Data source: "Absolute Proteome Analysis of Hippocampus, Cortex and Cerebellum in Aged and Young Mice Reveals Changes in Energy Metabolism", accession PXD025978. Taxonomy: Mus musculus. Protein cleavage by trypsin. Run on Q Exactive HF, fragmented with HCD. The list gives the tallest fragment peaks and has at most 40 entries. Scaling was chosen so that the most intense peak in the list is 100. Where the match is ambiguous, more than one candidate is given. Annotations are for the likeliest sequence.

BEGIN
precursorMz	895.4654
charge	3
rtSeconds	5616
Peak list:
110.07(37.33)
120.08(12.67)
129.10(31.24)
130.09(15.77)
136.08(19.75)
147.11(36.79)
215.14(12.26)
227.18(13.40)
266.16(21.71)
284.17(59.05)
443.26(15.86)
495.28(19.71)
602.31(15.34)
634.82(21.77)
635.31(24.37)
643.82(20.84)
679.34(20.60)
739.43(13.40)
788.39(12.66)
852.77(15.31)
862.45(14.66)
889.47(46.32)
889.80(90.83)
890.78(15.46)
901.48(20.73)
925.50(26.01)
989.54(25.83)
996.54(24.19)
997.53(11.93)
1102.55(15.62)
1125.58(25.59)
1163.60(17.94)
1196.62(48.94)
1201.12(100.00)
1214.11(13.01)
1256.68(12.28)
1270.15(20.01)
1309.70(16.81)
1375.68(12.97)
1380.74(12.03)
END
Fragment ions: 110.07: imm(H) | 129.10: y1-H2O | 130.09: y1-NH3 | 147.11: y1 | 266.16: y2-H2O | 284.17: y2 | 602.31: b11++ | 643.82: b12-H2O++ | 679.34: b13-H2O++ | 739.43: y6 | 788.39: b7 | 889.80: parent-NH3+++ | 901.48: b8 | 925.50: y7 | 996.54: y8 | 1102.55: b10 | 1125.58: y9 | 1196.62: y10 | 1201.12: b22++ | 1309.70: y11 | 1375.68: b13 | 1380.74: y12
Possible peptides:
1. VQRAVCMLSNTTAIAEAWARLDHK | 99%
Modified residues: none | Molecular formula: C115H190N36O34S2 | Calculated mass: 2683.3687 Da | Share of listed intensity explained: 67% | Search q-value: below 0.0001 | Observed mass: 2683.374 Da